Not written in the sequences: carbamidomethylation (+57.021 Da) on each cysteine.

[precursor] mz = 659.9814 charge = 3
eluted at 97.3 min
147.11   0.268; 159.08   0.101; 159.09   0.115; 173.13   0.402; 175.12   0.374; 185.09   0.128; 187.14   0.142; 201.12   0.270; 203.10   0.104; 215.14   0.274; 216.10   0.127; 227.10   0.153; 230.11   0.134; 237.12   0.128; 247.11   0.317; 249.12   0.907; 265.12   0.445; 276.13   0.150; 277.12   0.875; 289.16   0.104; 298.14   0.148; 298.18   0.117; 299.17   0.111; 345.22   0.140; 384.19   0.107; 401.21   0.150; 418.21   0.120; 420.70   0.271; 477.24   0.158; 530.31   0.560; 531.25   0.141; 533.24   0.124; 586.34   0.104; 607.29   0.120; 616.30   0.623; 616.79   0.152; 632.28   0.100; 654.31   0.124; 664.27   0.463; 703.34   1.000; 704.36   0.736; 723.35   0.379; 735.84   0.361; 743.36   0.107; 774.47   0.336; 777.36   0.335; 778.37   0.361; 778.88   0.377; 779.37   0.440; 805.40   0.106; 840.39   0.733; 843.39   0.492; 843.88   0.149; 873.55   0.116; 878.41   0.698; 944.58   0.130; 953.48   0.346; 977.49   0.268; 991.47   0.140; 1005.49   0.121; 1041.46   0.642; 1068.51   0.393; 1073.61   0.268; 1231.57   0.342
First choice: GAFEQTLYDLHSGASPER (99%)
Mods: none
Formula: C86H128N24O30
Theoretical neutral mass: 1976.9228 Da
Error: -0.2 ppm
Matched intensity: 38%
Bond coverage: 10 of 17
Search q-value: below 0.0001
Protein match: Protein nucleotidyltransferase YdiU (ydiU, Q6MM45)
Observed mass: 1976.922 Da
Residues whose order the peaks leave open: G1-F3, E4-Q5, T6-L7, G13-S15, P16-E17
Ions assigned: y(1) 175.12, y(3) 401.21, y(6) 616.30, y(7) 703.34, y(8) 840.39, y(8)(2+) 420.70, y(9) 953.48, y(9)(2+) 477.24, y(10) 1068.51, y(11) 1231.57, y(13)(2+) 723.35, b(3) 276.13, b(5) 533.24, y(3)-17 384.19, y(11)-18(2+) 607.29, y(14)-18(2+) 778.37, y(14)-17(2+) 778.88, y(15)-17(2+) 843.39, p-17(3+) 654.31, int(SGA) 216.10, y(14)-17(2+) M+1 779.37

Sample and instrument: Experimental condition: organism: Bdellovibrio bacteriovorus; material: cells; extract: whole cell extract; method: Q Exactive, HCD, 120 min gradient. Proteolysis: trypsin. Fragmentation = HCD.